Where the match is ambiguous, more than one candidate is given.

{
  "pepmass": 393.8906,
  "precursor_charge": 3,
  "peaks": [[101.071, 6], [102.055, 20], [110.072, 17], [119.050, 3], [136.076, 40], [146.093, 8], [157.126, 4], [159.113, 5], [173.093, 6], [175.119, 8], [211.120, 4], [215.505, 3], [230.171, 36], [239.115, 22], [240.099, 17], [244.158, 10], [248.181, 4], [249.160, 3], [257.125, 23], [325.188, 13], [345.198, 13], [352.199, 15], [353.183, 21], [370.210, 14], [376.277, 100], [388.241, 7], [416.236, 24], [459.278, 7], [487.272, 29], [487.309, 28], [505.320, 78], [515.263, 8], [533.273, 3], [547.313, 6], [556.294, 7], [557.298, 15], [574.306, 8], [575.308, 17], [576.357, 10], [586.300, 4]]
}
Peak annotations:
ion	m/z
y1 +K[TMT6plex]	376.277
y2 +E	505.320
y3 +A	576.357
b2 +QQ	257.125
b3 +I	370.210
b4 +Y	533.273
y2-H2O	487.309
y2-H2O++	244.158
b2-H2O	239.115
b2-NH3	240.099
b3-H2O	352.199
b3-NH3	353.183
b4-H2O	515.263
b5-H2O	586.300
a1	101.071
immonium E	102.055
immonium Y	136.076
intact tag	230.171
Hits:
#1 QQIYAAEK[TMT6plex] [confident, 99%]
Bonds covered: 6 of 7
Source protein: Desmoplakin (DSP, P15924)
Organism: Homo sapiens
Neutral mass: 1178.650 Da
Order taken from the database: none

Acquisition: This one is from Homo sapiens. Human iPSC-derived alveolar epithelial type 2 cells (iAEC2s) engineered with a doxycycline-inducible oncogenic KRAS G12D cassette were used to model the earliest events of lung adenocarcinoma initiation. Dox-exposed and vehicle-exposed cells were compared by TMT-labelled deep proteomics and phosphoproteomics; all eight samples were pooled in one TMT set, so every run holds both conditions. Experimental condition: strain: iPSC line with NKX2-1 GFP and SFTPC tdTomato reporters; material: iPSC-derived alveolar epithelial type 2 cells; genotype: doxycycline-inducible KRAS G12D in AAVS1; extract: whole proteome; tmt mix: doxycycline vs vehicle. Digestion was done with trypsin. Source instrument: Q Exactive HF-X. Where isotope peaks gave a fragment's charge, it was converted to its singly charged m/z.